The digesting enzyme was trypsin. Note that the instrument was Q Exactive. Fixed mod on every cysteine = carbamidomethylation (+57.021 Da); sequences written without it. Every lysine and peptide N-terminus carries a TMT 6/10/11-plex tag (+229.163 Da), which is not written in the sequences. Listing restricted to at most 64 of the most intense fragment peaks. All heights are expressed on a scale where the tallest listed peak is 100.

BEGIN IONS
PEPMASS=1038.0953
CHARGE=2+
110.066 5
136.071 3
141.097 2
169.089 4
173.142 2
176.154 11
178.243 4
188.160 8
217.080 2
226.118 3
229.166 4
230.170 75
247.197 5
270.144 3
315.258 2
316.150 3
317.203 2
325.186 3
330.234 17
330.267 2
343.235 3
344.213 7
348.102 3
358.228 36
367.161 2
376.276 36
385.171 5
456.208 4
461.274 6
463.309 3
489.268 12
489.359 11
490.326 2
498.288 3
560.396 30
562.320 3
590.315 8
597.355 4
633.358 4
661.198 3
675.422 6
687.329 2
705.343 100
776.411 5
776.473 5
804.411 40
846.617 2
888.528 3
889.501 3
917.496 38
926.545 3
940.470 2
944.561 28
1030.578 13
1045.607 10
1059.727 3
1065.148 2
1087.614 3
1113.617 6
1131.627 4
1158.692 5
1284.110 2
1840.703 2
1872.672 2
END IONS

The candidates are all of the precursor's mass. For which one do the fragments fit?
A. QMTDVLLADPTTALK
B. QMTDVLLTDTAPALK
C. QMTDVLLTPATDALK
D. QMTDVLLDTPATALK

QMTDVLLTPATDALK, choice C.

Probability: 99%
Identified fragments: y1 at 376.28; y2 at 489.36; y3 at 560.40; y4 at 675.42; y5 at 776.47; y7 at 944.56; y8 at 1045.61; y9 at 1158.69; b1 at 358.23; b2 at 489.27; b3 at 590.32; b4 at 705.34; b5 at 804.41; b6 at 917.50; b7 at 1030.58; b8 at 1131.63; y7-18 at 926.55; b4-18 at 687.33; b8-18 at 1113.62; a1 at 330.23; a2 at 461.27; a3 at 562.32; a6 at 889.50; int. TD at 217.08; int. TPA at 270.14; int. TDV at 316.15; int. PATD at 385.17; int. PATDA at 456.21; tag ion at 230.17